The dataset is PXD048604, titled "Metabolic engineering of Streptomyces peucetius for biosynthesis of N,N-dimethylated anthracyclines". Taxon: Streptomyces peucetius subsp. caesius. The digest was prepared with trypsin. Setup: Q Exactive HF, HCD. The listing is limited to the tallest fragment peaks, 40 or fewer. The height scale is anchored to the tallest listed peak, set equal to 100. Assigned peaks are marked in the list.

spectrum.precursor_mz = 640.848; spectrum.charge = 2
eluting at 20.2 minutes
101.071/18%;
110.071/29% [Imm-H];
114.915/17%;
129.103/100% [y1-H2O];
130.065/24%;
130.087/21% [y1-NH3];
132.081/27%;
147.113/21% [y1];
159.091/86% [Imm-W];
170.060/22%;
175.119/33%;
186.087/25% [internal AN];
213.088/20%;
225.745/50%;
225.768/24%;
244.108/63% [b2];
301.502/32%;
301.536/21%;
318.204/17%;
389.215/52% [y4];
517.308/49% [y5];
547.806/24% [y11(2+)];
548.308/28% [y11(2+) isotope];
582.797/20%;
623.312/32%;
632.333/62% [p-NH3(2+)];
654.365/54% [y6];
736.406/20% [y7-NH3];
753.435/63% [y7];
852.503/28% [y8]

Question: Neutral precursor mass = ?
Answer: The calculation (m/z − 1.00728) × 2 returns 1279.681 Da.

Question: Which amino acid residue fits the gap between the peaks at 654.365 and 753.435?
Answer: The step is 99.070; valine (V) has residue mass 99.068 and matches it.

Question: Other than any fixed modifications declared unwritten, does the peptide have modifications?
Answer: Nope.

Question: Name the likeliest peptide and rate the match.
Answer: WGANVVHKGNAK (0.99)

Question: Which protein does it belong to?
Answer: Ribonuclease J (rnj, A0ABY6IE70), residues 360 to 371.